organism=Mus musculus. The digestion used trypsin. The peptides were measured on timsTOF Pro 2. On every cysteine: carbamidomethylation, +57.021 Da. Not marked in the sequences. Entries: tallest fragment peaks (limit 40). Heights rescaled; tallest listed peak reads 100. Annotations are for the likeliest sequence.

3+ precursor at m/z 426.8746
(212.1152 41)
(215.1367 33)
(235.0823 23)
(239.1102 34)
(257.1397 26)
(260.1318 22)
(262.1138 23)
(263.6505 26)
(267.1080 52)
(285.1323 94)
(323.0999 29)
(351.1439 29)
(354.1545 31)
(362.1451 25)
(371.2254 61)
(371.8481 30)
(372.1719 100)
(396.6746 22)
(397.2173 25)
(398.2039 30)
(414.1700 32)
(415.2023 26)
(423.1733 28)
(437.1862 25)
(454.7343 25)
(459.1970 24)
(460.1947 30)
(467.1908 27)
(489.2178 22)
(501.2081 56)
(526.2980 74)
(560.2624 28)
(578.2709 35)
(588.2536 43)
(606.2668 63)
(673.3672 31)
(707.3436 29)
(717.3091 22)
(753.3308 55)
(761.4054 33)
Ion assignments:
- y4, 526.2980
- y4^2, 263.6505
- y5, 673.3672
- b2, 285.1323
- b3, 372.1719
- b5, 606.2668
- b6, 753.3308
- y3-H2O, 371.2254
- b3-H2O, 354.1545
- b5-H2O, 588.2536
- b8-H2O^2, 501.2081
- a2, 257.1397
- a5, 578.2709
- internal HE, 267.1080
- internal HSFS, 459.1970
Best match: FHSFSFHELK (fairly confident)
Bonds covered: 4 of 9 | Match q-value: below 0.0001 | Taxon: Mus musculus | Measured neutral mass: 1277.602 Da | Residues the ladder does not order: F1-H2, F4-S5, H7-K10